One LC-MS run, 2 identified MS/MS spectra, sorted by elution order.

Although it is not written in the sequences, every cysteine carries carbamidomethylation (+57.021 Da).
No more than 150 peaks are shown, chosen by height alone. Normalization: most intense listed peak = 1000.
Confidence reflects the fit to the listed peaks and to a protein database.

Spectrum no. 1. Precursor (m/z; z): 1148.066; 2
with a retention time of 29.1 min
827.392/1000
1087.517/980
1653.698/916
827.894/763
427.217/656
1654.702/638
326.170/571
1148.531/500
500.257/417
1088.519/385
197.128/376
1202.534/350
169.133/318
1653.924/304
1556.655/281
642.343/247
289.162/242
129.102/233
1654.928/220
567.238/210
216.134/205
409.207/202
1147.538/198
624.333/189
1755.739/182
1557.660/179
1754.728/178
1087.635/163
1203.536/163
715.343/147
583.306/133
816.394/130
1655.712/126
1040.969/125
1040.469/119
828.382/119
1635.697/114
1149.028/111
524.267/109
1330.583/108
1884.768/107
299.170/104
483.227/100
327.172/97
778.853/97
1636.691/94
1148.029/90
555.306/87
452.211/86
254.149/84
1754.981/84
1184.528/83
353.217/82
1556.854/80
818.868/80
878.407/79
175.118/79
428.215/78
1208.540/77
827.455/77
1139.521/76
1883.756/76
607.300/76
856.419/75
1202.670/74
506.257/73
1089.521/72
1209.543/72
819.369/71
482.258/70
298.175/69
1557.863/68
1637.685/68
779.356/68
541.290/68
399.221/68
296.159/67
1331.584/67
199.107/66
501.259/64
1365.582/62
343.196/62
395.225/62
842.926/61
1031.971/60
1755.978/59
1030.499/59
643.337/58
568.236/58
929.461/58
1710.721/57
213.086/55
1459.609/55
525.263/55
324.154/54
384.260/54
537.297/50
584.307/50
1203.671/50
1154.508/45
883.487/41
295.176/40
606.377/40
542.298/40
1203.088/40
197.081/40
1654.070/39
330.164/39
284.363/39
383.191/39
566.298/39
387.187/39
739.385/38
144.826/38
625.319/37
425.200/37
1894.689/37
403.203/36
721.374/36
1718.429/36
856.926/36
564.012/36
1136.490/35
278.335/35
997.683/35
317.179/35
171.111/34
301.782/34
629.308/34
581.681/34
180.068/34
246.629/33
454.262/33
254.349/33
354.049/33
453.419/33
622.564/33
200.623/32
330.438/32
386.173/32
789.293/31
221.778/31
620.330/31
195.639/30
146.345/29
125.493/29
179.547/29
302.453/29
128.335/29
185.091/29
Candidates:
- SKPVETPPEQN[Deamidated]GTLTSQPNNR (good)
- SKPVETPPEQ[Deamidated]NGTLTSQPNNR (speculative)
Same sequence; the site is what is uncertain.
Mods: deamidation on N11
Fragment matches (first sequence): 827.392 [y15++]; 827.894 [y15++ isotope]; 427.217 [internal PVET]; 326.170 [internal PVE]; 500.257 [y4+]; 642.343 [b6+]; 289.162 [y2+]; 567.238 [internal PPEQN[Deamidated]]; 216.134 [b2+]; 624.333 [b6-H2O+]; 715.343 [y6+]; 816.394 [y7+]; 524.267 [b5-NH3+]; 483.227 [y4-NH3+]; 327.172 [internal PVE isotope]; 452.211 [internal PPEQ]; 175.118 [y1+]; 541.290 [b5+]; 296.159 [b3-NH3+]; 199.107 [b2-NH3+]; 501.259 [y4+ isotope]; 395.225 [b4-NH3+]; 324.154 [internal PPE]; 295.176 [b3-H2O+]; 542.298 [b5+ isotope]; 330.164 [internal VET]; 387.187 [internal N[Deamidated]GTL]; 625.319 [b6-NH3+]; 425.200 [internal ETPP]; 403.203 [y3+]; 454.262 [internal KPVE]; 386.173 [y3-NH3+]

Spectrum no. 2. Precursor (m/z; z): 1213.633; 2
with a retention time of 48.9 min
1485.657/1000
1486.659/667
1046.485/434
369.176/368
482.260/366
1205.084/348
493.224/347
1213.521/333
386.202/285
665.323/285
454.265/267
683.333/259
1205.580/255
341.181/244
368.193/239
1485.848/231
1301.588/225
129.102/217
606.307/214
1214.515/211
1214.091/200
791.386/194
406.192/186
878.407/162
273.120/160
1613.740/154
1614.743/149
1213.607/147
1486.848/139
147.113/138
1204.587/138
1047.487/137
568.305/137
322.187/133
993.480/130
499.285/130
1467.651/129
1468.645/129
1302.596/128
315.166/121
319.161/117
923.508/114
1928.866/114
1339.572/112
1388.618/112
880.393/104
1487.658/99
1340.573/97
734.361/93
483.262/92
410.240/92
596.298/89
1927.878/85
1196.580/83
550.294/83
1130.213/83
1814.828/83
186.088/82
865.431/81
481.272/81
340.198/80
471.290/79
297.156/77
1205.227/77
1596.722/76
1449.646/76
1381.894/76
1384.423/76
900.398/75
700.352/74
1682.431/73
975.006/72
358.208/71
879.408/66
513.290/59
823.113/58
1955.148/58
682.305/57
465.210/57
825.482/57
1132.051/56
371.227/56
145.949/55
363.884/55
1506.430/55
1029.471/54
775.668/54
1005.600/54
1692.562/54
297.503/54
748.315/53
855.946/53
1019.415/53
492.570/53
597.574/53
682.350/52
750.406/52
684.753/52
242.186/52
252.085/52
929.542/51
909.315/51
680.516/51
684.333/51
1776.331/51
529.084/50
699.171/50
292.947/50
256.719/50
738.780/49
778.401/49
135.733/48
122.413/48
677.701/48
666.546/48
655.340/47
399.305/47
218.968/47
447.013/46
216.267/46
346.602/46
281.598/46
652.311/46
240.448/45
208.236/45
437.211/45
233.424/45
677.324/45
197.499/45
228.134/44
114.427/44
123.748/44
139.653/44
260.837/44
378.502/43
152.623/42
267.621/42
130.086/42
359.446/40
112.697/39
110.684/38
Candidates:
- QGSLINSLKPSGPTPASGQLSSGDK (firm)
Mods: none
Fragment matches: 369.176 [b4-NH3+]; 482.260 [b5-NH3+]; 493.224 [y5+]; 386.202 [b4+]; 683.333 [b7-NH3+]; 368.193 [b4-H2O+]; 129.102 [y1-H2O+]; 606.307 [y6+]; 791.386 [y8+]; 406.192 [y4+]; 878.407 [y9+]; 273.120 [b3+]; 147.113 [y1+]; 499.285 [b5+]; 315.166 [internal INS]; 319.161 [y3+]; 734.361 [y7+]; 483.262 [b5-NH3+ isotope]; 596.298 [b6-NH3+]; 186.088 [b2+]; 481.272 [b5-H2O+]; 471.290 [a5+]; 297.156 [internal INS-H2O]; 700.352 [b7+]; 358.208 [a4+]; 879.408 [y9+ isotope]; 1132.051 [b24-NH3++]; 371.227 [internal GSLI]; 1029.471 [y11-NH3+]; 682.350 [b7-H2O+]; 684.333 [b7-NH3+ isotope]; 130.086 [y1-NH3+]

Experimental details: The biological material was derived from Homo sapiens. Protein cleavage by trypsin. Fragmentation type: HCD.